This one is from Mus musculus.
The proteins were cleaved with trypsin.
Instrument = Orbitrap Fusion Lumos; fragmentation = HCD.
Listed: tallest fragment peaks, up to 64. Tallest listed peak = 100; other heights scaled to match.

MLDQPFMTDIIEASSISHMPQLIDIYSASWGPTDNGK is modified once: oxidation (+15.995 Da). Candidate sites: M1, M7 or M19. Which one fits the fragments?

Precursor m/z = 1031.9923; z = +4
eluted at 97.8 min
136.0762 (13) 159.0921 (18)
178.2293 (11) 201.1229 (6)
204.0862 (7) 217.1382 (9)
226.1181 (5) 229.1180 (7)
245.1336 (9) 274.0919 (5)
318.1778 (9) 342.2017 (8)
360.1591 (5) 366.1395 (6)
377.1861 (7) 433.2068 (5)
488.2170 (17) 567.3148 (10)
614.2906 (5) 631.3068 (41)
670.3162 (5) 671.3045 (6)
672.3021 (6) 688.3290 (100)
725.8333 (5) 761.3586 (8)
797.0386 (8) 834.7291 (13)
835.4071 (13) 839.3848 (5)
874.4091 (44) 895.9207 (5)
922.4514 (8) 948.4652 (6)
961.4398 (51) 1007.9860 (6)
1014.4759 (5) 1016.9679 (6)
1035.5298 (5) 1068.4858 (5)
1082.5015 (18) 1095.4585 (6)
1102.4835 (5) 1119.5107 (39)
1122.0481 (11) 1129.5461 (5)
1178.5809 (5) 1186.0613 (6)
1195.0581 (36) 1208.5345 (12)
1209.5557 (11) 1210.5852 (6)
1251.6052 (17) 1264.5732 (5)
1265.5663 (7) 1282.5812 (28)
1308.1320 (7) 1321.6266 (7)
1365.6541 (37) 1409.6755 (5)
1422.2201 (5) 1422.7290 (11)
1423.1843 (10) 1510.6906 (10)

Site: M7. Peptide: MLDQPFM(+15.99)TDIIEASSISHMPQLIDIYSASWGPTDNGK. M7, not M1, is consistent with b2 at 245.1336, b3 at 360.1591 and b4 at 488.2170. For b18^2 at 1016.9679, b10 at 1208.5345 and b11 at 1321.6266, M7 gives a match and placement on M19 gives none.

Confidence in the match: near certain, 99%
Peaks accounted for: 136.0762 imm Y; 159.0921 imm W; 201.1229 internal-SI; 217.1382 a2; 226.1181 internal-QP; 229.1180 internal-LD; 245.1336 b2; 318.1778 y3; 342.2017 internal-DII; 360.1591 b3; 433.2068 y4; 488.2170 b4; 567.3148 internal-PQLID; 631.3068 y6; 670.3162 y7-18; 671.3045 y7-17; 688.3290 y7; 874.4091 y8; 961.4398 y9; 1007.9860 b18-18^2; 1014.4759 y10-18; 1016.9679 b18^2; 1082.5015 b19^2; 1095.4585 b9; 1102.4835 y11-17; 1119.5107 y11; 1186.0613 b21-18^2; 1195.0581 b21^2; 1208.5345 b10; 1251.6052 b22^2; 1264.5732 y12-18; 1265.5663 y12-17; 1282.5812 y12; 1308.1320 b23^2; 1321.6266 b11; 1365.6541 b24^2; 1510.6906 y14